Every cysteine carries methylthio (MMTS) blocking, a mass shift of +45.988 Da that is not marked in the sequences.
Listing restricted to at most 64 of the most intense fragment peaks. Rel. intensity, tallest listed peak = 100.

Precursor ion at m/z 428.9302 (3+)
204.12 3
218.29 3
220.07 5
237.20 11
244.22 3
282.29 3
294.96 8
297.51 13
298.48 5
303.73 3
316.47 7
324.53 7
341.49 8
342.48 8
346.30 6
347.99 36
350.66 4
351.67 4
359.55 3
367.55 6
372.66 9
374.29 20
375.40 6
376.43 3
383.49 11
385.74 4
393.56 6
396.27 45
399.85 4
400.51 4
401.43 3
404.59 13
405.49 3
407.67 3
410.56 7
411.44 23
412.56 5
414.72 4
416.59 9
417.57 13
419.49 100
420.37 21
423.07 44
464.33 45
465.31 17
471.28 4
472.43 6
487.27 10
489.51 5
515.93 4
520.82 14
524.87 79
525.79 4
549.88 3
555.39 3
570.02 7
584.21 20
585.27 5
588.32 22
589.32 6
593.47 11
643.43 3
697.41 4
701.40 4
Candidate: VHAYIITALRK - 0.99
Elemental formula: C60H101N17O14 | Matched intensity: 35% | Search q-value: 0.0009 | Source protein: Achaete scute target 1 (BEMITA_LOCUS9083, A0A9P0F3G1) | Species: Bemisia tabaci | Residues whose order the peaks leave open: A3-Y4, A8-K11
Peak assignments:
204.12 3 none
218.29 3 none
220.07 5 none
237.20 11 b2
244.22 3 none
282.29 3 none
294.96 8 y5^2
297.51 13 none
298.48 5 none
303.73 3 none
316.47 7 none
324.53 7 none
341.49 8 none
342.48 8 none
346.30 6 none
347.99 36 none
350.66 4 none
351.67 4 none
359.55 3 none
367.55 6 none
372.66 9 none
374.29 20 none
375.40 6 none
376.43 3 none
383.49 11 none
385.74 4 none
393.56 6 none
396.27 45 y10^3
399.85 4 none
400.51 4 none
401.43 3 none
404.59 13 none
405.49 3 none
407.67 3 none
410.56 7 none
411.44 23 none
412.56 5 none
414.72 4 none
416.59 9 none
417.57 13 none
419.49 100 none
420.37 21 none
423.07 44 precursor-18^3
464.33 45 none
465.31 17 none
471.28 4 b4
472.43 6 none
487.27 10 y4
489.51 5 none
515.93 4 none
520.82 14 none
524.87 79 y9^2
525.79 4 none
549.88 3 none
555.39 3 none
570.02 7 none
584.21 20 b5
585.27 5 b5 isotope
588.32 22 y5
589.32 6 y5 isotope
593.47 11 y10^2
643.43 3 none
697.41 4 b6
701.40 4 y6

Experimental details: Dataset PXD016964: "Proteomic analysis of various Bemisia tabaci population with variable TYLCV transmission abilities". Source species: Bemisia tabaci. The sample was digested using trypsin. MS instrument: LTQ Orbitrap Velos. MS2 resolution: low (0.5 m/z tolerance).